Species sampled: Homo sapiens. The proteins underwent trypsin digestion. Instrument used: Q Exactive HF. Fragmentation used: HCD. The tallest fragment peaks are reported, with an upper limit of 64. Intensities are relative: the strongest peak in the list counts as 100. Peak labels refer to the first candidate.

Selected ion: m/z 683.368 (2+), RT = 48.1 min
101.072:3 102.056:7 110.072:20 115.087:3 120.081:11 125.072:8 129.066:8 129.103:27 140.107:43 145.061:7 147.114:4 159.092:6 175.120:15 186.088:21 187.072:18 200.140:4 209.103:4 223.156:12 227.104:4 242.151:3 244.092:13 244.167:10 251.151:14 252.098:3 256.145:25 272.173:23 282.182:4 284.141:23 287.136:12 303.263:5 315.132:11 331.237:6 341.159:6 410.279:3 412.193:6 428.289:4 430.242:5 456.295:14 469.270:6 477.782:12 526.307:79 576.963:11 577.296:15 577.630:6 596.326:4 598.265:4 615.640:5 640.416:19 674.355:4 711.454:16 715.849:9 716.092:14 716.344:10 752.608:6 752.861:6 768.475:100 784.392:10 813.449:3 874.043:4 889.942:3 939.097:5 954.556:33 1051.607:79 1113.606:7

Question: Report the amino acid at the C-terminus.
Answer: Arginine, R.

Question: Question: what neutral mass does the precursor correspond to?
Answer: 1364.721 Da, from (m/z − 1.00728) × 2.

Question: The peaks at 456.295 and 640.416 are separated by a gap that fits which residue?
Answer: The interval measures 184.121 and matches lysine (K) with propionylation, residue mass 184.121.

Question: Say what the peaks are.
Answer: 175.120 -> y1 +R; 272.173 -> y2 +P; 456.295 -> y3 +K[Propionyl]; 640.416 -> y4 +K[Propionyl]; 711.454 -> y5 +A; 768.475 -> y6 +G; 954.556 -> y7 +W; 477.782 -> y7++; 1051.607 -> y8 +P; 526.307 -> y8++; 129.066 -> b2 +AG; 186.088 -> b3 +G; 315.132 -> b4 +E; 598.265 -> b6 +PW; 469.270 -> y7-NH3++; 101.072 -> a2; 287.136 -> a4; 187.072 -> internal GE; 227.104 -> internal EP; 244.092 -> internal GGE; 256.145 -> internal PW-CO; 282.182 -> internal K[Propionyl]P; 284.141 -> internal PW; 102.056 -> immonium E; 159.092 -> immonium W

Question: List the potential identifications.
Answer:
- AGGEPWGAK[Propionyl]K[Propionyl]PR | 0.90

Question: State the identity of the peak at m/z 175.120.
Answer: m/z 175.120 = y1; the last residue (R), charge 1+.

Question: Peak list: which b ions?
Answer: b2, b3, b4 and b6.